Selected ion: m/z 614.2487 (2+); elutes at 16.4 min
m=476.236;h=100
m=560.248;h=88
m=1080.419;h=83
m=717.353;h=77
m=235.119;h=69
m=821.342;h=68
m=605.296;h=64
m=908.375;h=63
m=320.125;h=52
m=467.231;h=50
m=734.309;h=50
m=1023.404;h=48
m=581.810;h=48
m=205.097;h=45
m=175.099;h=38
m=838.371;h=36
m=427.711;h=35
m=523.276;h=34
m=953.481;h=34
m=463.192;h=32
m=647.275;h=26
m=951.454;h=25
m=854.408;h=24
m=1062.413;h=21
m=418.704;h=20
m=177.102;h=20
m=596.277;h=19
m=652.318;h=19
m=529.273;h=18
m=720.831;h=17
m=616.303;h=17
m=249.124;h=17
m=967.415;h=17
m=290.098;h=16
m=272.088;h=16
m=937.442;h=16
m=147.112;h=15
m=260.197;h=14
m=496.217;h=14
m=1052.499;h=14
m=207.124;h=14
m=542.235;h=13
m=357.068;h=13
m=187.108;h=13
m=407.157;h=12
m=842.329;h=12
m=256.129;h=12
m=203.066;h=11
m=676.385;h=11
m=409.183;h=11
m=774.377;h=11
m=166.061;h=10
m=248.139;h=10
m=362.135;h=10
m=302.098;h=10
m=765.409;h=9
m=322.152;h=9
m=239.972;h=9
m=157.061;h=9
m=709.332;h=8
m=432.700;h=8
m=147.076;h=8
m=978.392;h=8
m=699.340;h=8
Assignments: 463.192 y4, 560.248 y5, 647.275 y6, 734.309 y7, 821.342 y8, 908.375 y9, 1023.404 y10, 1080.419 y11, 205.097 b2, 320.125 b3, 407.157 b4, 542.235 y5-H2O, 1062.413 y11-H2O, 177.102 a2, 272.088 int. DSS-H2O, 290.098 int. DSS, 322.152 int. SPH, 409.183 int. SSPH
Assignment: FGDSSSSPHSGY
ID confidence: confident, 99%
Modifications: none | Calculated monoisotopic mass: 1226.4840 Da | Matched intensity: 39% | Bonds covered: 8 of 11 | Order taken from the database: H9-Y12

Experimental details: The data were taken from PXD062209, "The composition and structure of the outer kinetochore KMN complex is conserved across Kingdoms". The biological material was derived from Arabidopsis thaliana. Sample conditions: material: cell suspension culture; extract: GSrhino affinity purification, on-bead digest. Proteolytic enzyme: trypsin. The peptides were measured on Q Exactive.